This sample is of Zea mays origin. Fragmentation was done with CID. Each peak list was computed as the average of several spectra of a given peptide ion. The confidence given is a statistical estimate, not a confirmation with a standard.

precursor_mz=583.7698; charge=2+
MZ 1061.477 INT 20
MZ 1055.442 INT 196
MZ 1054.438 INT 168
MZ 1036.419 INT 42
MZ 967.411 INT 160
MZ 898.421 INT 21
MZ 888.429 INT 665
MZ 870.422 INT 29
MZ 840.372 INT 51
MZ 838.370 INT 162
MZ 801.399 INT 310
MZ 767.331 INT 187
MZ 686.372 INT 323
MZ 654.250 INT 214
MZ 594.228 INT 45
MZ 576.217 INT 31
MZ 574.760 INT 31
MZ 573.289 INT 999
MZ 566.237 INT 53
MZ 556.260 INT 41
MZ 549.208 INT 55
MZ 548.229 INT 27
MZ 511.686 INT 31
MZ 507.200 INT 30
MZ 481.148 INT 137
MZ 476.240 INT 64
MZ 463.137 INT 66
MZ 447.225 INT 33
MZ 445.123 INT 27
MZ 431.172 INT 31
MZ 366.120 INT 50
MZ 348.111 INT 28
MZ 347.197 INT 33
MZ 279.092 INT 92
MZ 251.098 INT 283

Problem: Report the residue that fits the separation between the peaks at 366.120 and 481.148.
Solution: The gap comes to 115.028. The residue that fits is aspartate (D), residue mass 115.027.

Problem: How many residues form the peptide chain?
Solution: Length: 10 residues.

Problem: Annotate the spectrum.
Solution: {"347.197": "y3", "476.240": "y4", "573.289": "y5", "686.372": "y6", "801.399": "y7", "888.429": "y8", "279.092": "b2", "366.120": "b3", "481.148": "b4", "594.228": "b5", "556.260": "y5-17", "870.422": "y8-18", "348.111": "b3-18", "463.137": "b4-18", "576.217": "b5-18", "251.098": "a2", "566.237": "a5", "574.760": "prec-18(2+)"}

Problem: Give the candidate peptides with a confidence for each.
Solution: DYSDLPETAR, 0.99

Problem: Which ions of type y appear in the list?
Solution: y3, y4, y5, y6, y7 and y8.

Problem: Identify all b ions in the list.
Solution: b2, b3, b4 and b5.

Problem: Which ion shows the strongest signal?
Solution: Peak m/z 573.289 -> y5: the last 5 residues (PETAR), charge 1+.

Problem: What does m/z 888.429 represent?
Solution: The peak at m/z 888.429 is y8: the last 8 residues (SDLPETAR), charge 1+.